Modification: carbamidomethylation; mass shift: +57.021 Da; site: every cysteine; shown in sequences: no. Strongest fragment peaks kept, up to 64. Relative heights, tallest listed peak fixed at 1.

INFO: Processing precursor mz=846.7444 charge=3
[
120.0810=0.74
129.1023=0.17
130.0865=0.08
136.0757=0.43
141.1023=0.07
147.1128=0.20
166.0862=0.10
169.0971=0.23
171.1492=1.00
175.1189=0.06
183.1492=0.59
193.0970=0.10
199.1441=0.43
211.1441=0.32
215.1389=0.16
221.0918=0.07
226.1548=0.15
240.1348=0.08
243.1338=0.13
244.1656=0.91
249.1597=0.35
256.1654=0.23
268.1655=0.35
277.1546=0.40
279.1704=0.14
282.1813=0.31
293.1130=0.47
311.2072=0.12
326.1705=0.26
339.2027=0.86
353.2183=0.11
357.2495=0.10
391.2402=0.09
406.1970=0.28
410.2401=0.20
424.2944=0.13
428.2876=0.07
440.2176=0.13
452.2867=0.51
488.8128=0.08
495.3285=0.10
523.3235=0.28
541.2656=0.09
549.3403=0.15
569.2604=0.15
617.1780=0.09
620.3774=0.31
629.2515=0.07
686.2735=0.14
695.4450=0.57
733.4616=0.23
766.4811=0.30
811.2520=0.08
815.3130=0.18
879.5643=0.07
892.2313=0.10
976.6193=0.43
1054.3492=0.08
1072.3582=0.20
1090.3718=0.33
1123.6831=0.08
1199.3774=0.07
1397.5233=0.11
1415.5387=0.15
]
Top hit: VVGYADGECDPIDFPIAPAVAIPK plus an aluminium ion in place of three protons (+23.958 Da), site not determined (confidence 90%)
Ions assigned: immonium F = 120.0810; y(1)-H2O = 129.1023; y(1)-NH3 = 130.0865; immonium Y = 136.0757; int(AP-CO) = 141.1023; y(1) = 147.1128; int(AP) = 169.0971; a(2) = 171.1492; int(PI-CO) = 183.1492; int(GY-CO) = 193.0970; b(2) = 199.1441; int(PI) = 211.1441; int(GY) = 221.0918; y(2)-H2O = 226.1548; int(APA) = 240.1348; y(2) = 244.1656; b(3) = 256.1654; int(PAV) = 268.1655; int(PIA) = 282.1813; int(DPI) = 326.1705; int(APAV) = 339.2027; int(IAPA) = 353.2183; y(3) = 357.2495; y(4) = 428.2876; int(PAVAI) = 452.2867; y(10)^2+ = 488.8128; int(PIAPAV) = 549.3403; b(6) = 629.2515; b(7) = 686.2735; y(7) = 695.4450; y(8) = 766.4811; b(8) = 815.3130; y(9) = 879.5643; y(10) = 976.6193; b(10)-H2O = 1072.3582; b(10) = 1090.3718; y(11) = 1123.6831; b(13)-H2O = 1397.5233; b(13) = 1415.5387

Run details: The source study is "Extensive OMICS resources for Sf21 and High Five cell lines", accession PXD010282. Species listed for the study: Spodoptera frugiperda and Trichoplusia ni. Sample details: strain: Sf21; material: cells; extract: tryptic peptides, high pH reversed-phase prefractionated; method: MaxQuant Andromeda peak list, HCD FTMS. Proteolysis was carried out with trypsin. Fragment m/z values are singly charged equivalents where a charge could be assigned, and as recorded otherwise.